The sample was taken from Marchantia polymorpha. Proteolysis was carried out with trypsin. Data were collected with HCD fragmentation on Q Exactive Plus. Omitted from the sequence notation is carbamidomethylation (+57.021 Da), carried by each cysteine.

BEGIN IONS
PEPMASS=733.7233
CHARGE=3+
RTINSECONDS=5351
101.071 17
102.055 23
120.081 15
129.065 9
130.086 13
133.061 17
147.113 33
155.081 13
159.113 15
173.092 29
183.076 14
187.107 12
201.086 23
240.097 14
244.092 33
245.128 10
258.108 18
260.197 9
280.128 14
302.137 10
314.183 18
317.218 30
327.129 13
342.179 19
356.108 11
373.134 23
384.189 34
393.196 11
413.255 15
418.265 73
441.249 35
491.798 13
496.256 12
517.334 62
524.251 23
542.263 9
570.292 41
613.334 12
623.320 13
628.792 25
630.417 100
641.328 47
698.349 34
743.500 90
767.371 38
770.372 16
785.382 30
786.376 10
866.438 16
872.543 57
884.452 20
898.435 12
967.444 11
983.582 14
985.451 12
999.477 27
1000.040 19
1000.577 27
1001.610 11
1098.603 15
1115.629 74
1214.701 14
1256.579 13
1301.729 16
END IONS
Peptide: EAPPFVEQSVDQEILVTGIK
P(correct): 99%
Other possibilities: none
Formula: C99H159N23O33
Calculated mass: 2198.1471 Da
Precursor mass error: +0.5 ppm
Intensity explained: 75%
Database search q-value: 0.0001
Source protein: ATP synthase subunit beta (AXG93_1502s1050, A0A176WFE7)
Position in protein: 198-217
Protein's organism: Marchantia polymorpha
Order taken from the database: E1-A2, P3-F5, D11-Q12
Ion assignments: {"y1": 147.113, "y2": 260.197, "y3": 317.218, "y3++": 159.113, "y4": 418.265, "y5": 517.334, "y6": 630.417, "y7": 743.500, "y8": 872.543, "y10": 1115.629, "y11": 1214.701, "y12": 1301.729, "y18++": 1000.040, "b2": 201.086, "b5": 542.263, "b6": 641.328, "b7": 770.372, "b8": 898.435, "y1-NH3": 130.086, "y9-NH3": 983.582, "y9-H2O++": 491.798, "y10-NH3": 1098.603, "b2-H2O": 183.076, "b3-H2O": 280.128, "b5-H2O": 524.251, "b6-H2O": 623.320, "b9-H2O": 967.444, "a1": 102.055, "a2": 173.092, "a6": 613.334, "internal SV": 187.107, "internal EQ-H2O": 240.097, "internal DQ": 244.092, "internal PF": 245.128, "internal EQ": 258.108, "internal SVD": 302.137, "internal PPF": 342.179, "internal DQE": 373.134, "internal PPFV": 441.249, "internal PPFVE": 570.292, "internal PPFVEQ": 698.349, "imm. Q": 101.071, "imm. F": 120.081}